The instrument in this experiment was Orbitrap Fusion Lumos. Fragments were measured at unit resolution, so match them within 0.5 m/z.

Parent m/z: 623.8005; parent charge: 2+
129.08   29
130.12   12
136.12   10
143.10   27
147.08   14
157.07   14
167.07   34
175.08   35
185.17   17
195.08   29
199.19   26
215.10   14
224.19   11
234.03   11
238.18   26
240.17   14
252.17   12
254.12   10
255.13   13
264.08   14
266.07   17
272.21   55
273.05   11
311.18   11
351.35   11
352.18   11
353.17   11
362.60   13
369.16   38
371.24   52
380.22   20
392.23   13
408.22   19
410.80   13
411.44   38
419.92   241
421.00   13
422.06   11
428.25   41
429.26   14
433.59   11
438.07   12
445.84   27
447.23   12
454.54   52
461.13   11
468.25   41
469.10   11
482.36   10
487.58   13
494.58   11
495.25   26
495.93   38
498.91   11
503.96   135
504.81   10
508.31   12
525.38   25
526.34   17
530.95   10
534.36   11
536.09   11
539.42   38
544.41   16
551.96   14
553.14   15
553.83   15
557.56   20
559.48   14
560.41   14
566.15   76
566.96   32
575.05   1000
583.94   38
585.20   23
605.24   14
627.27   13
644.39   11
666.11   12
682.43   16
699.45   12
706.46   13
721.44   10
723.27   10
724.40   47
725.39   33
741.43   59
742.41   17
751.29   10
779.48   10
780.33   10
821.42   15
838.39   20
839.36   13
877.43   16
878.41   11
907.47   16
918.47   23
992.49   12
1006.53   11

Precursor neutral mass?
Computed: 1245.586 Da. Method: (m/z − 1.00728) × 2.

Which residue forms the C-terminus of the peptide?
Residue: arginine (R).

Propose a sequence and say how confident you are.
AAVS[Phospho]PPSERPR
Confidence in the match: almost certain, 99%

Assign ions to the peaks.
mz,ion
175.08,y1
272.21,y2
428.25,y3
741.43,y6
371.24,y6²⁺
838.39,y7
419.92,y7²⁺
143.10,b2
724.40,y6-NH3
503.96,y9-H3PO4²⁺
311.18,b4-H3PO4
408.22,b5-H3PO4
585.20,b6-H2O
877.43,b9-H3PO4
575.05,precursor-H3PO4²⁺
429.26,y3 iso1
742.41,y6 iso1
839.36,y7 iso1
878.41,b9-H3PO4 iso1